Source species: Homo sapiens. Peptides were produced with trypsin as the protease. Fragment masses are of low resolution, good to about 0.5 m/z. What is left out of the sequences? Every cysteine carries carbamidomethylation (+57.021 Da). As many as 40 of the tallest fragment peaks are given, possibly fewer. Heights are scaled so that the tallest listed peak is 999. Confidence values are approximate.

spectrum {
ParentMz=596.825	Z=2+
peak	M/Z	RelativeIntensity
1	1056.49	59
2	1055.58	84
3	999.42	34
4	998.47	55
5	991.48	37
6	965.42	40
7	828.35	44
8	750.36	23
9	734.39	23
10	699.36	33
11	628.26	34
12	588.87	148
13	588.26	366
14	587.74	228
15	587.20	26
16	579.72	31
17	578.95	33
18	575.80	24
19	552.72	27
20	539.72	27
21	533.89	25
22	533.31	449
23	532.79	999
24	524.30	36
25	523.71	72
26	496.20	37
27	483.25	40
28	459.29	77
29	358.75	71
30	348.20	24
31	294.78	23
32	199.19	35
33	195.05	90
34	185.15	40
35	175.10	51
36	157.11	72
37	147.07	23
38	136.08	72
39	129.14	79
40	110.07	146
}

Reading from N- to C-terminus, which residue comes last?
Lysine (K).

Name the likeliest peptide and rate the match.
ALYEAGERRK (confidence 99%)

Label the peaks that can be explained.
587.74 precursor-H2O²⁺ | 129.14 y1-H2O | 157.11 a2 | 136.08 immonium Y | 358.75 y6²⁺ | 828.35 y7-NH3 | 185.15 b2 | 991.48 y8-NH3 | 628.26 y5-NH3 | 699.36 y6-NH3 | 587.20 b6-H2O | 348.20 b3 | 147.07 y1 | 734.39 b7

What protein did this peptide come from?
Annexin A1 (ANXA1, P04083), residues 205 to 214.

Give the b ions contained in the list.
b2, b3 and b7.

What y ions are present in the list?
y1 and y6.